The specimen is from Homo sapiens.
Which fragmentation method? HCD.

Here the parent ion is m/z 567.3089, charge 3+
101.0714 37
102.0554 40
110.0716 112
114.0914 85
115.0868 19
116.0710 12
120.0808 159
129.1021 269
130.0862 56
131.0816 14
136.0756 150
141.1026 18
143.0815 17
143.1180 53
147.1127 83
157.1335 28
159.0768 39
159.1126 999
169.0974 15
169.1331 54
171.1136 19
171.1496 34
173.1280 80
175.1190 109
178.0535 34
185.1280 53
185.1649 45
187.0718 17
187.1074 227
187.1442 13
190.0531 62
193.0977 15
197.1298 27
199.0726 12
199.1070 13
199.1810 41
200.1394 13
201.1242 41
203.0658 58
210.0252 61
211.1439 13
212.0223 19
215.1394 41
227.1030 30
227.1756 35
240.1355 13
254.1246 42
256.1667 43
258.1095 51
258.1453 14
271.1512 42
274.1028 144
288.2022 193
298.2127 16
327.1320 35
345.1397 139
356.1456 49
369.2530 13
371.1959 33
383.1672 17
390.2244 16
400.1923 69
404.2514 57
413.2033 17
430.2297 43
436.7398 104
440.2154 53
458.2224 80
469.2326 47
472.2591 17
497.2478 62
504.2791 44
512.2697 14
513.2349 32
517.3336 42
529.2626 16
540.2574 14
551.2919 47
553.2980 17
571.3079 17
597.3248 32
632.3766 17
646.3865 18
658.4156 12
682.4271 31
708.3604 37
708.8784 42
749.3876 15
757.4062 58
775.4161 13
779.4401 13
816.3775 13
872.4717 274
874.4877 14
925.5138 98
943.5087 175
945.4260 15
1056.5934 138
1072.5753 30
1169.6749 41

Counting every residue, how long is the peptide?
16 amino acid residues.

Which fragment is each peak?
147.1127 -> y1 +K | 404.2514 -> y3 +KE | 517.3336 -> y4 +I | 775.4161 -> y6 +EE | 872.4717 -> y7 +P | 436.7398 -> y7^2+ | 943.5087 -> y8 +A | 472.2591 -> y8^2+ | 1056.5934 -> y9 +L | 1169.6749 -> y10 +L | 187.1074 -> b2 +SV | 757.4062 -> b8 | 129.1021 -> y1-H2O | 130.0862 -> y1-NH3 | 258.1453 -> y2-H2O | 169.0974 -> b2-H2O | 513.2349 -> b6-H2O | 159.1126 -> a2 | 115.0868 -> internal AA-CO | 143.0815 -> internal AA | 157.1335 -> internal AL-CO | 159.0768 -> internal DA-CO | 185.1280 -> internal AL | 187.0718 -> internal DA | 199.1070 -> internal PE-CO | 199.1810 -> internal LL-CO | 203.0658 -> internal SD | 227.1030 -> internal PE | 227.1756 -> internal LL | 256.1667 -> internal AAL | 258.1095 -> internal DAA | 274.1028 -> internal SDA | 298.2127 -> internal ALL | 345.1397 -> internal SDAA | 356.1456 -> internal PEE | 469.2326 -> internal PEEI | 597.3248 -> internal PEEIK | 102.0554 -> imm(E)

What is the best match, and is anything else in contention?
SVSDAALLAPEEIKEK (high)

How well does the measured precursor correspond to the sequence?
The deviation from the calculated m/z of 567.3086 is +0.5 ppm.

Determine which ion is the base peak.
The peak at m/z 159.1126 is the ion a2, which here means the first 2 residues (SV), charge 1+, minus CO.